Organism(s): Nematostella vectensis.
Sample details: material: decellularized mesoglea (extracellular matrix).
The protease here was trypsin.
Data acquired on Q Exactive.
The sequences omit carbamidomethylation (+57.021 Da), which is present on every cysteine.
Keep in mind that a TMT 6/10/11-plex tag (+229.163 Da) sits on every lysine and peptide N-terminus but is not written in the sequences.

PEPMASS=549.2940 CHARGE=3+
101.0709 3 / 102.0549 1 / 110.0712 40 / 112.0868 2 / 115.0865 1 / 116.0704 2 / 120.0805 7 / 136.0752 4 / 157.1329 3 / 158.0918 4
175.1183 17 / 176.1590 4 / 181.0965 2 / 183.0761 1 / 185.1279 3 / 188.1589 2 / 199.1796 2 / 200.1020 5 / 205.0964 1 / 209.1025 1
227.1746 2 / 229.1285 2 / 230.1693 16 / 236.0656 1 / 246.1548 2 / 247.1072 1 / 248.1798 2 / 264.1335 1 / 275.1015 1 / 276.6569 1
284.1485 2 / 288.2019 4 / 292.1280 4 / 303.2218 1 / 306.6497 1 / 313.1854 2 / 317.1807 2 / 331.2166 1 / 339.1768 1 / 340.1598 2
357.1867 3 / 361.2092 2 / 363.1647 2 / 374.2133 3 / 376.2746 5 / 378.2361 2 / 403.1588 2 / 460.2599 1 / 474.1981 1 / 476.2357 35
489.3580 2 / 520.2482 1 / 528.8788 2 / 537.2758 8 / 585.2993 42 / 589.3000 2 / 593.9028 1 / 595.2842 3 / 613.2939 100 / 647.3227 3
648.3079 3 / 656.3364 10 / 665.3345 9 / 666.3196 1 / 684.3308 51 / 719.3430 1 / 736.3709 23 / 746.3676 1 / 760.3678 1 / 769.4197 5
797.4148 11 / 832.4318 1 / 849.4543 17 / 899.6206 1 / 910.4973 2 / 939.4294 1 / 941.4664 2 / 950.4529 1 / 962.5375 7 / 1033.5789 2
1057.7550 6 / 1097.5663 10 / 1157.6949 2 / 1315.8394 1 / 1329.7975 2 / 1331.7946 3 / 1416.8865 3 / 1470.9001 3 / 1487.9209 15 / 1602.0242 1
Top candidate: MDHALLAQYQAR
Estimated probability: 99%
Other candidates: n/a
PTMs: only the fixed ones
Formula: C69[13C]4H117N20[15N]O20S
Precursor mass error: -0.4 ppm
Cleavages seen: 11 of 11
Residues whose order the peaks leave open: none
Interpreted peaks: 101.0709 -> immonium Q, 110.0712 -> immonium H, 112.0868 -> immonium R-NH3, 136.0752 -> immonium Y, 157.1329 -> int AL-CO, 158.0918 -> y(1)-NH3, 175.1183 -> y(1), 185.1279 -> int AL, 199.1796 -> int LL-CO, 200.1020 -> int AQ, 209.1025 -> int HA, 227.1746 -> int LL, 229.1285 -> y(2)-NH3, 230.1693 -> cleaved tag, 246.1548 -> y(2), 264.1335 -> int QY-CO, 292.1280 -> int QY, 313.1854 -> int LAQ, 357.1867 -> y(3)-NH3, 361.2092 -> b(1), 363.1647 -> int AQY, 374.2133 -> y(3), 476.2357 -> b(2), 520.2482 -> y(4)-NH3, 537.2758 -> y(4), 585.2993 -> a(3), 595.2842 -> b(3)-H2O, 613.2939 -> b(3), 648.3079 -> y(5)-NH3, 656.3364 -> a(4), 665.3345 -> y(5), 666.3196 -> b(4)-H2O, 684.3308 -> b(4), 719.3430 -> y(6)-NH3, 736.3709 -> y(6), 769.4197 -> a(5), 797.4148 -> b(5), 832.4318 -> y(7)-NH3, 849.4543 -> y(7), 910.4973 -> b(6), 962.5375 -> y(8), 1033.5789 -> y(9)